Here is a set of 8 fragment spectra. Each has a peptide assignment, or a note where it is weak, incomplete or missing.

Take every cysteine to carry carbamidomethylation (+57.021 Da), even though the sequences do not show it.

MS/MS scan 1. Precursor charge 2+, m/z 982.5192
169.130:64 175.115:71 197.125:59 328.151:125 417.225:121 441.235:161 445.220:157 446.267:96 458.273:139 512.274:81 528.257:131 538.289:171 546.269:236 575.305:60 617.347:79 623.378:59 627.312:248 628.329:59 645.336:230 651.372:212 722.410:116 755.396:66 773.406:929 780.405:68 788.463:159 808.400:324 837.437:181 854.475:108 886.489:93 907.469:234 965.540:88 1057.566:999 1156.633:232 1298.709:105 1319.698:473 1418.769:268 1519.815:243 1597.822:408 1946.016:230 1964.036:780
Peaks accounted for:
mz,ion
788.463,y8
1057.566,y11 +PGD
1156.633,y12 +V
1319.698,y13 +Y
1418.769,y14 +V
1519.815,y15 +T
445.220,b4
546.269,b5 +T
645.336,b6 +V
808.400,b7 +Y
907.469,b8 +V
528.257,b5-H2O
417.225,a4
780.405,a7
1964.036,p
Best hit: (pyro)-QPVHTVYVPGDAVTAGTIR
Match probability: 90%
Matched intensity: 54%
Cleavages seen: 6 of 18
Observed mass: 1963.024 Da
Stretches of unproven order: Q1-H4, P9-D11, A12-R19

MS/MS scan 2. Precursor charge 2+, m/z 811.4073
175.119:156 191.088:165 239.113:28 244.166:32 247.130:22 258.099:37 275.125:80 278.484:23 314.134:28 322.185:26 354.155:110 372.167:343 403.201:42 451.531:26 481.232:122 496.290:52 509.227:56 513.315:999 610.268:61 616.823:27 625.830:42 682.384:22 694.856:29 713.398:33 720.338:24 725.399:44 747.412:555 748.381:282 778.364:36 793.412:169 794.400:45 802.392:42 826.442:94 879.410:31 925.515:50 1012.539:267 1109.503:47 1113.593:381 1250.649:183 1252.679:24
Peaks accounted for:
mz,ion
175.119,y1 +R
513.315,y5
725.399,y7 +PD
826.442,y8 +T
925.515,y9 +V
1012.539,y10 +S
1113.593,y11 +T
1250.649,y12 +H
625.830,y12(2+)
372.167,b3 +AYH
509.227,b4 +H
1109.503,b10
496.290,y5-NH3
616.823,y12-H2O(2+)
354.155,b3-H2O
778.364,b7-H2O
879.410,b8-H2O
481.232,a4
239.113,internal-HT
247.130,internal-HH-CO
275.125,internal-HH
314.134,internal-TPD
Best hit: AYHHTSVTPDPAAVR
Match probability: 99%
Matched intensity: 66%
Cleavages seen: 8 of 14
Observed mass: 1620.800 Da
Stretches of unproven order: A1-H3, P9-D10, P11-V14

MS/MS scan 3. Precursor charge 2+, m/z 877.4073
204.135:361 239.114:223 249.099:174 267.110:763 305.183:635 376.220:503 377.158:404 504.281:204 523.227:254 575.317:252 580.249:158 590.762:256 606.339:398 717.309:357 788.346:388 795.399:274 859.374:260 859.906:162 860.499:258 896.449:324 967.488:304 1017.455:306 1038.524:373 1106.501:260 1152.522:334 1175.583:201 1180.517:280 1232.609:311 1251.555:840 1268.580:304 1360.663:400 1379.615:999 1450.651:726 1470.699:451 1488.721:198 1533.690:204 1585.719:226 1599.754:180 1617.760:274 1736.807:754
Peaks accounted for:
mz,ion
1106.501,y11
1585.719,y15
Best hit: APHQDVPAGHQPDGDGR
Match probability: 60%
Observed mass: 1752.800 Da

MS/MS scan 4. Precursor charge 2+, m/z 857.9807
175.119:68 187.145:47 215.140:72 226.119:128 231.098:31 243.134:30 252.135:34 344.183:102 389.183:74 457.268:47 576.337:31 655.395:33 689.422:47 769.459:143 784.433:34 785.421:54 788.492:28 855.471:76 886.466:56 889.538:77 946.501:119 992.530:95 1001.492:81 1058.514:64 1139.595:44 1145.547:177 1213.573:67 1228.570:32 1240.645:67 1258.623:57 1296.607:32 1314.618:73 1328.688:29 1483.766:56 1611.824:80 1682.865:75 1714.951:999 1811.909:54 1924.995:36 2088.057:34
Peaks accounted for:
mz,ion
175.119,y1 +R
769.459,y7
946.501,b8
1328.688,b12
1714.951,p
Best hit: IRLETFADGPVELVR
Match probability: 60%
Observed mass: 1713.947 Da

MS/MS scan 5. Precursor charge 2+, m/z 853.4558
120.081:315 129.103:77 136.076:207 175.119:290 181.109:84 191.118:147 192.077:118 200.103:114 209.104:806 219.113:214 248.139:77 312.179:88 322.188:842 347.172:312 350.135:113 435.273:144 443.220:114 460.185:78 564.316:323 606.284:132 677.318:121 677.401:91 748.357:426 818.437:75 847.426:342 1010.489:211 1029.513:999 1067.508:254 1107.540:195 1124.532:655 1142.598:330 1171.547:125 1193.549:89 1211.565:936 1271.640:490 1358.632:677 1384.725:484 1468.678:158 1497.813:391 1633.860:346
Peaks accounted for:
mz,ion
175.119,y1 +R
1029.513,y9
1142.598,y10 +L
1271.640,y11 +E
1384.725,y12 +I
1497.813,y13 +L
209.104,b2 +AH
322.188,b3 +L
435.273,b4 +I
564.316,b5 +E
677.401,b6 +L
181.109,a2
Best hit: AHLIELPDGTQVWAR
Match probability: 90%
Matched intensity: 44%
Cleavages seen: 6 of 14
Observed mass: 1704.897 Da
Stretches of unproven order: A1-H2, P7-A14

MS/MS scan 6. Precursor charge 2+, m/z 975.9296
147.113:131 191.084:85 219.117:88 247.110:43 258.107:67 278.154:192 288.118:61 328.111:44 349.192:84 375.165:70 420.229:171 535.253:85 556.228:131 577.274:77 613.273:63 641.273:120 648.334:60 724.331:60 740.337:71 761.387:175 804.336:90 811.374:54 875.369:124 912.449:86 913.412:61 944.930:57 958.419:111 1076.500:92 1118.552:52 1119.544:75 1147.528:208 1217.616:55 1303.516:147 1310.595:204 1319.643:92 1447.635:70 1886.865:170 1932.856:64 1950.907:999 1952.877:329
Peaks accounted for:
mz,ion
147.113,y1 +K
278.154,y2 +M
349.192,y3 +A
420.229,y4 +A
535.253,y5 +D
648.334,y6 +I
1076.500,y10
1147.528,y11 +A
1310.595,y12 +Y
1447.635,y13 +H
724.331,y13(2+)
247.110,b2 +M(ox)V
375.165,b3 +Q
641.273,b5 +EH
804.336,b6 +Y
875.369,b7 +A
1303.516,b11
577.274,b5-CH4SO
740.337,b6-CH4SO
811.374,b7-CH4SO
958.419,b8-H2O
219.117,a2
613.273,a5
258.107,internal-QE
556.228,internal-PDDID
Best hit: M(ox)VQEHYATPDDIDAAMK
Match probability: 99%
Matched intensity: 52%
Cleavages seen: 12 of 16
Observed mass: 1949.845 Da
Stretches of unproven order: M1-V2, T8-D11

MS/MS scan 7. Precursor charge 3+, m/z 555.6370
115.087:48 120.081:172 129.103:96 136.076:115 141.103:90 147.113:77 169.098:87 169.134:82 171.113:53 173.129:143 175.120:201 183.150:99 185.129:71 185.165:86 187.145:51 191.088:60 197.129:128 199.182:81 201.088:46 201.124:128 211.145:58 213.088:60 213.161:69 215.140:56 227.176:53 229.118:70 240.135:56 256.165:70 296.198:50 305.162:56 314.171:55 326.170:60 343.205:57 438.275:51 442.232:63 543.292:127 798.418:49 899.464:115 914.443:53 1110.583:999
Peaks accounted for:
mz,ion
175.120,y1 +R
543.292,y5
914.443,y9
201.124,b2 +SL
173.129,a2
Best hit: SLPVVAALAADNPAAER
Match probability: 90%
Matched intensity: 16%
Cleavages seen: 4 of 16
Observed mass: 1663.889 Da
Stretches of unproven order: S1-L2, P3-L8, A9-N12, P13-E16

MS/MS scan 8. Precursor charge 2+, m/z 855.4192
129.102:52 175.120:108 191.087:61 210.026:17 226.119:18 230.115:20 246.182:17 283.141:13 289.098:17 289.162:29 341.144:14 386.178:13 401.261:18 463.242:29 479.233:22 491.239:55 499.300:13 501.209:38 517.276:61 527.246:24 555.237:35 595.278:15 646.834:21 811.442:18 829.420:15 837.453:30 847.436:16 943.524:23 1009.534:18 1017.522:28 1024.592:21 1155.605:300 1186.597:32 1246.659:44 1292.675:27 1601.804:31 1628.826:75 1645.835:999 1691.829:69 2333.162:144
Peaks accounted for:
mz,ion
175.120,y1 +R
289.162,y2 +N
517.276,y4 +VE
943.524,y8
1155.605,y10 +PD
1292.675,y11 +H
646.834,y11(2+)
555.237,b6
283.141,b4-CH4SO
491.239,b6-CH4SO
Best hit: GM(ox)AAAHPDLVVDVENR
Match probability: 90%
Matched intensity: 26%
Cleavages seen: 6 of 15
Observed mass: 1708.824 Da
Stretches of unproven order: G1-A5, P7-D8, L9-D12, V13-E14

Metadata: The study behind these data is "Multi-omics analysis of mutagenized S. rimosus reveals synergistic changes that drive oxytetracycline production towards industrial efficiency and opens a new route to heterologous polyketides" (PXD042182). Sample species: Streptomyces rimosus subsp. rimosus. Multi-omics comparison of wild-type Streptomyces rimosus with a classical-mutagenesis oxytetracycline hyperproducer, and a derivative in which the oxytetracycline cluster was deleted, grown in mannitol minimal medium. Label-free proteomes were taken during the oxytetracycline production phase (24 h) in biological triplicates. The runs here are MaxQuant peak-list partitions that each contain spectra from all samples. Protein digestion was performed with trypsin. Source instrument: Q Exactive HF. Processing: isotope clusters collapsed and converted to charge 1; other peaks left as measured.